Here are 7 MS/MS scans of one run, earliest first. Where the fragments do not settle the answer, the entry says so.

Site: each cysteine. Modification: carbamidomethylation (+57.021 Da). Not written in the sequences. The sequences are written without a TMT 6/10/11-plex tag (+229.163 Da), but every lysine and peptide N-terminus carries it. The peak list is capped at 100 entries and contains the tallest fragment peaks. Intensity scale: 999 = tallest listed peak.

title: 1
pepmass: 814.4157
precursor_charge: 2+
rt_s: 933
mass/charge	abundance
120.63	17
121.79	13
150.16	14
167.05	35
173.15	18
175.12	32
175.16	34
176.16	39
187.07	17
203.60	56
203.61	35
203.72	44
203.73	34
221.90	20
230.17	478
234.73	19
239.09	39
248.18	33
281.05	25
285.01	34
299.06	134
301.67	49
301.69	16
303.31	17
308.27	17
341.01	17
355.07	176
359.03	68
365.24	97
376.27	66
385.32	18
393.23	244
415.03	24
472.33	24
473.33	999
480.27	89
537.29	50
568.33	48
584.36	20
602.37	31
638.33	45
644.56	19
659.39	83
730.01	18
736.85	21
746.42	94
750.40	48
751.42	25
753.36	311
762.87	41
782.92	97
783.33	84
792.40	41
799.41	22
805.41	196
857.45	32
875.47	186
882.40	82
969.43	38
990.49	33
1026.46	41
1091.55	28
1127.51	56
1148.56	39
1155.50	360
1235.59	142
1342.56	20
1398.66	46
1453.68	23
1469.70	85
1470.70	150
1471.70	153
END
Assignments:
y2	473.33
whole tag	230.17
b9	1155.50
b5	753.36
b1	393.23
precursor-H2O²⁺	805.41
y6	875.47
y10	1235.59
a1	365.24
y5	746.42
b2	480.27
y4	659.39
b6	882.40
y1	376.27
a9	1127.51
b3	537.29
b4	638.33
b8	1026.46
y9	1148.56
b7	969.43
y7	990.49
y6-H2O	857.45
y3	602.37
y8	1091.55
y3-H2O	584.36
int. GE	187.07
What it could be:
1) YSGTDESGEPK: very strong, 99%

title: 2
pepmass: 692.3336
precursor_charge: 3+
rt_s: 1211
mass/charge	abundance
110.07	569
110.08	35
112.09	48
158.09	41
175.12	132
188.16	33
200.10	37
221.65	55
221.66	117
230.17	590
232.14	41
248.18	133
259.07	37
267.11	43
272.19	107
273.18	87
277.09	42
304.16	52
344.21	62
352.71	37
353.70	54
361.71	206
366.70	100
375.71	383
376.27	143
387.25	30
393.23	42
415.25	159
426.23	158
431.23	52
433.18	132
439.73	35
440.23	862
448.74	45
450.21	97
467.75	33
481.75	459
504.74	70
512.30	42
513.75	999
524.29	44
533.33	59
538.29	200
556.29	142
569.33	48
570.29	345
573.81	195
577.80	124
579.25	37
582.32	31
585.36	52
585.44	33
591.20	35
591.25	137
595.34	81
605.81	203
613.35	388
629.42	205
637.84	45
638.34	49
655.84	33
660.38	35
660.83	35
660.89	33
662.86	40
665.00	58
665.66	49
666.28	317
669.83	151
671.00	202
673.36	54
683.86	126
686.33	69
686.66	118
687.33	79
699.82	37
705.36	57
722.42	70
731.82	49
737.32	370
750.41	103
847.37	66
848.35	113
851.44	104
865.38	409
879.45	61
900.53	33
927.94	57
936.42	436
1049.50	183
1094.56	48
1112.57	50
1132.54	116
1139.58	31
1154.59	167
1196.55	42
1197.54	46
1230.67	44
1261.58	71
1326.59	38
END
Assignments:
b7²⁺	513.75
b6²⁺	440.23
whole tag	230.17
H immonium	110.07
y8	936.42
y7	865.38
b4	613.35
b5²⁺	375.71
y6	737.32
b8²⁺	570.29
y5	666.28
b9²⁺	605.81
precursor-CH4SO³⁺	671.00
y9	1049.50
b2	415.25
b10²⁺	669.83
y1	175.12
y3-NH3	433.18
precursor-NH3³⁺	686.66
y10-CH4SO	1132.54
y7-NH3	848.35
b5	750.41
b5-H2O²⁺	366.70
y3	450.21
b4-H2O	595.34
y11-CH4SO	1261.58
b7-H2O²⁺	504.74
a5	722.42
precursor-H2O³⁺	686.33
y7-H2O	847.37
b1	344.21
b6	879.45
b11²⁺	705.36
b6-H2O²⁺	431.23
a4	585.36
y12²⁺	731.82
R-NH3 immonium	112.09
int. HE	267.11
int. EM[+15.9949]	277.09
b3	512.30
y2	232.14
y1-NH3	158.09
int. EM[+15.9949]-H2O	259.07
int. AQ	200.10
y4	579.25
y12-CH4SO²⁺	699.82
b10-H2O²⁺	660.83
b8	1139.58
a2	387.25
What it could be:
1) NAPTHEM[+15.9949]LAQASEW[+31.9898]GR: strong, 90%

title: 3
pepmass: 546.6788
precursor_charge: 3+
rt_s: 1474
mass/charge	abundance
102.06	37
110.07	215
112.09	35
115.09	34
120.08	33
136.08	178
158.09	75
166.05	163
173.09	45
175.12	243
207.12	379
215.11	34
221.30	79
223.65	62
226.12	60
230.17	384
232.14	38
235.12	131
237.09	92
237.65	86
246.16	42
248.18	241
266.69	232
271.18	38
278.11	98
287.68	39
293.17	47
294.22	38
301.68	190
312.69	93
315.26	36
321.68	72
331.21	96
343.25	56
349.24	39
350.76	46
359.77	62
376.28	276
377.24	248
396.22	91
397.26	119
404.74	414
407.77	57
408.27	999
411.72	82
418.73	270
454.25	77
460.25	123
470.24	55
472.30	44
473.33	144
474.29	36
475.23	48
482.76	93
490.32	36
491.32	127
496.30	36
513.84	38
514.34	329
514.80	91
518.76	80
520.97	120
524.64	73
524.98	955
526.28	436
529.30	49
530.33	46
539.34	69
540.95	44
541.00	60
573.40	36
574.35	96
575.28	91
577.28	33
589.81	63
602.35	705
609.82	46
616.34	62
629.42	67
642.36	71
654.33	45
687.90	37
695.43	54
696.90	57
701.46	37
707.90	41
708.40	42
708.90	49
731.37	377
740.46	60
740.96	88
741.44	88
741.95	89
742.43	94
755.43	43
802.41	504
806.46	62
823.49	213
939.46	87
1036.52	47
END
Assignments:
b3²⁺	408.27
whole tag	230.17
y1	376.28
y5	823.49
Y immonium	136.08
y2	539.34
y5-NH3	806.46
precursor-NH3³⁺	541.00
y4	695.43
b2²⁺	350.76
b4²⁺	472.30
b1²⁺	294.22
What it could be:
1) KLN[+0.9840]QGVYK: very strong, 98%

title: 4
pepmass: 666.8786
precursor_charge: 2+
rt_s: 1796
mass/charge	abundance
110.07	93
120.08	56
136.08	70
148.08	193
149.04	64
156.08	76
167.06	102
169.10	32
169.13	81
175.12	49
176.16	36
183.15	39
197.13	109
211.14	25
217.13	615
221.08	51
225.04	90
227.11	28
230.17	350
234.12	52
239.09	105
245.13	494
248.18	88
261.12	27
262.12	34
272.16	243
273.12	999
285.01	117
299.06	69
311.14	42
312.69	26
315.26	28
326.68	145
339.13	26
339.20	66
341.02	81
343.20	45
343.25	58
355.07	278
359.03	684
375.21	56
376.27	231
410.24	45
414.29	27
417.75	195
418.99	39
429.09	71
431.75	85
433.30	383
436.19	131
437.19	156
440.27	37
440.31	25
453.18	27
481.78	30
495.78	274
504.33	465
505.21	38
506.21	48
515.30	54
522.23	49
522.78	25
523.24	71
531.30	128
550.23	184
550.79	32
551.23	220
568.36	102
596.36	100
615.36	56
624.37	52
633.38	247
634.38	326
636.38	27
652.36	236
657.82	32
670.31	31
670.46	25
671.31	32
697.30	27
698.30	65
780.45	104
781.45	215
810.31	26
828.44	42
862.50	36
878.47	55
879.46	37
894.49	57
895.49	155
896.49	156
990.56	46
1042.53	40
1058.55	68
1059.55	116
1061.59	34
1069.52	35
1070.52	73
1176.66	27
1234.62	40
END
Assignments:
whole tag	230.17
b7²⁺	495.78
y3	272.16
b4	652.36
b8²⁺	531.30
H immonium	110.07
b6²⁺	431.75
b5²⁺	375.21
b3	515.30
a4	624.37
b7	990.56
y4	343.20
b2-H2O	440.27
b6	862.50
b8	1061.59
b8-NH3²⁺	522.78
What it could be:
1) DLGHPIQAPVG: weak, 50%

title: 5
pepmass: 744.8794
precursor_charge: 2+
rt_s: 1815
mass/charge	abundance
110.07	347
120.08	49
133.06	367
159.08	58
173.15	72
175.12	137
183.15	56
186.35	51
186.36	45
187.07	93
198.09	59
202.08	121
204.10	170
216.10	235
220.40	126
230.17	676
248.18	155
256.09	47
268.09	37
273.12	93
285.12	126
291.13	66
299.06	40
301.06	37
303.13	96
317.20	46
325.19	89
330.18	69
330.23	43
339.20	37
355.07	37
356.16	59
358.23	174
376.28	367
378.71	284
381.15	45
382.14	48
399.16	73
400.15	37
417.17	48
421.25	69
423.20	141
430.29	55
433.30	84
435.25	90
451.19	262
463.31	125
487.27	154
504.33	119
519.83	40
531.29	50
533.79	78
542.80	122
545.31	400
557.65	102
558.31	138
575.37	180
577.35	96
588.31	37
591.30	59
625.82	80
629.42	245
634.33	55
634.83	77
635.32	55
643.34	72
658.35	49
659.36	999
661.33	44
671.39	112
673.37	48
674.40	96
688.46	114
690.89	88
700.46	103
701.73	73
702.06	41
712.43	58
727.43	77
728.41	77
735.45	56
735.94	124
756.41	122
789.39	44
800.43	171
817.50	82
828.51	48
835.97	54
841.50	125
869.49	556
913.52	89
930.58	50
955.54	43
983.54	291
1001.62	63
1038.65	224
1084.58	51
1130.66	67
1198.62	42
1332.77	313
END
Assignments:
b4	659.36
whole tag	230.17
b6	869.49
b3	545.31
y1	133.06
b7	983.54
y2	204.10
int. TNS-H2O	285.12
a6	841.50
b5	756.41
int. TNS	303.13
y2-NH3	187.07
y3-H2O	273.12
int. NPL	325.19
a5	728.41
y3	291.13
b2	430.29
b8	1084.58
int. NTNS	417.17
b1	317.20
a7	955.54
b9	1198.62
What it could be:
1) SLDNPLNTNSAN: very strong, 99%

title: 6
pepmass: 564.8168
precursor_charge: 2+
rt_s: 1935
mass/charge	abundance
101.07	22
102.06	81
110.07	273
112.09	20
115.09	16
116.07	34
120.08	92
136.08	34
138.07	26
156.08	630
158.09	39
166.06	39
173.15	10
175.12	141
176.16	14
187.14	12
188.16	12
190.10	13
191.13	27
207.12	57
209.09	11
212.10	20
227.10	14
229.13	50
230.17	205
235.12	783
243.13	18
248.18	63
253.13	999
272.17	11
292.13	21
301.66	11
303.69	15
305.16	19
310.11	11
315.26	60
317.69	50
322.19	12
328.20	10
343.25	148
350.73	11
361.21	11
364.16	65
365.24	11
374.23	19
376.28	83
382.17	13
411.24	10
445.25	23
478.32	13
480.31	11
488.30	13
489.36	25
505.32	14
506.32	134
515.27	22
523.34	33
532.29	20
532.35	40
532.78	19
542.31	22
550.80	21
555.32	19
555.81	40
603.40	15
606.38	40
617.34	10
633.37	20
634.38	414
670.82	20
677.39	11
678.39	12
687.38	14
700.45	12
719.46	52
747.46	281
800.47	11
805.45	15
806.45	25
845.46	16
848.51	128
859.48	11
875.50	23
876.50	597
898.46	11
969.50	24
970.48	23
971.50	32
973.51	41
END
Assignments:
y2	253.13
y2-H2O	235.12
y1	156.08
b5	876.50
b3	634.38
b4	747.46
H immonium	110.07
whole tag	230.17
b1	343.25
b2	506.32
a5	848.51
E immonium	102.06
y3-H2O	364.16
a1	315.26
a4	719.46
precursor-H2O²⁺	555.81
a3	606.38
Y immonium	136.08
y1-H2O	138.07
Q immonium	101.07
int. YQ	292.13
int. LE	243.13
int. EP	227.10
b2-H2O	488.30
a2	478.32
y3	382.17
b5-NH3	859.48
int. EP-H2O	209.09
b3-NH3	617.34
What it could be:
1) LYQLEPH: very strong, 98%

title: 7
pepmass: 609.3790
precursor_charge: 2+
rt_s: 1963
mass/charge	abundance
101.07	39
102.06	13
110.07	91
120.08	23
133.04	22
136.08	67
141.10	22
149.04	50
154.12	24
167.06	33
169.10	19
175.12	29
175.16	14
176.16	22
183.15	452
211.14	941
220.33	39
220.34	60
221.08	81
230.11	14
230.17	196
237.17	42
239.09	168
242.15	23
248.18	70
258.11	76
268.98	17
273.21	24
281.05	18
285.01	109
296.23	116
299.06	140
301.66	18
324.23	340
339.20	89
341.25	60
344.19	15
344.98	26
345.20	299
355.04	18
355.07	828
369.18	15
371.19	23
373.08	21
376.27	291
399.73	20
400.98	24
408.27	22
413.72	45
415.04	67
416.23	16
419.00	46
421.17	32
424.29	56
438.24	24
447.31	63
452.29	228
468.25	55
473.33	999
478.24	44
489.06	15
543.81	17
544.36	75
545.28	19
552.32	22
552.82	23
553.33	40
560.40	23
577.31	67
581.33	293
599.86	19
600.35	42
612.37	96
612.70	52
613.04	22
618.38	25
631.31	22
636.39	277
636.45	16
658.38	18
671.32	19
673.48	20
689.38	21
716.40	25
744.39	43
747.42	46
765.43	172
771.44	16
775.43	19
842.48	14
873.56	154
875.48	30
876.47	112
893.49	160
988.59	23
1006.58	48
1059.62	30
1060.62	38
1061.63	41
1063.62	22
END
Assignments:
b1	345.20
y1	376.27
whole tag	230.17
y6	873.56
y2	447.31
y3	560.40
y4	673.48
b3	545.28
b2	416.23
b5	771.44
b6	842.48
E immonium	102.06
What it could be:
1) DAEILAK: moderate, 75%

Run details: Taxonomy: Oceanidesulfovibrio marinus. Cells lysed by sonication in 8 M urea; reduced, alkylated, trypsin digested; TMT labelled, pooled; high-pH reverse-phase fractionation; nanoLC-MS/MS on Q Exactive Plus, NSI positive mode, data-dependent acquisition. Experimental condition: run type: fraction series; strain: CS1; material: cells. The protease here was trypsin. Mass spectrometer: Q Exactive Plus. Fragmentation method: HCD.